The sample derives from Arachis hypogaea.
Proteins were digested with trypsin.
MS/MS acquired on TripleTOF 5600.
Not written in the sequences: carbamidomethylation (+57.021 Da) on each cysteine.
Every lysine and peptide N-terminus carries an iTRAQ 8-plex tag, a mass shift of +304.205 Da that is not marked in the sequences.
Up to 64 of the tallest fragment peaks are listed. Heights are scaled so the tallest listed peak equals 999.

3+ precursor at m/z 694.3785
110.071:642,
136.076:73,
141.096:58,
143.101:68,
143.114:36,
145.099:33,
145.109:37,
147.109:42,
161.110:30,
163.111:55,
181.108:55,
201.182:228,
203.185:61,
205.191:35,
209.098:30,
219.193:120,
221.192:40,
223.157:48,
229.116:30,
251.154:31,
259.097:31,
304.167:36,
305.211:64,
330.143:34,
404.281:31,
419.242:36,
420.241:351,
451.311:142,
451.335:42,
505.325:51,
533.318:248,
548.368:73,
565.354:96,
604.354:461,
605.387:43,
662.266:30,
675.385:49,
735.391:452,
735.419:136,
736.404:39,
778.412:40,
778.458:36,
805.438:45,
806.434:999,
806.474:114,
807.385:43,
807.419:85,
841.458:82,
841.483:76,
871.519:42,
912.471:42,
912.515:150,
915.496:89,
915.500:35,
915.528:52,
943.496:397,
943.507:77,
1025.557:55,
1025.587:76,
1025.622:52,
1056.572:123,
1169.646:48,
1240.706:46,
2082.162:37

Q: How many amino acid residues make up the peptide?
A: The peptide has 13 residues.

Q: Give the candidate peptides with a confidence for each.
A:
* DIAMAHILAFENK [0.99]

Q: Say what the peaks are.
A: 110.071 immonium H, 305.211 intact tag, 420.241 b1, 451.311 y1, 505.325 a2, 533.318 b2, 565.354 y2, 604.354 b3, 735.391 b4, 806.434 b5, 807.419 b12-NH3(2+), 841.483 y4, 912.515 y5, 915.496 a6, 943.496 b6, 1025.587 y6, 1056.572 b7, 1169.646 b8, 1240.706 b9

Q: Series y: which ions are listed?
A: y1, y2, y4, y5 and y6.

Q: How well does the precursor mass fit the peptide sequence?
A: -22.3 ppm, based on a calculated m/z of 694.3940.

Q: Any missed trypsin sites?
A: No, none.

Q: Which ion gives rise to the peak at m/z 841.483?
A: m/z 841.483 is y4: the last 4 residues (FENK), charge 1+.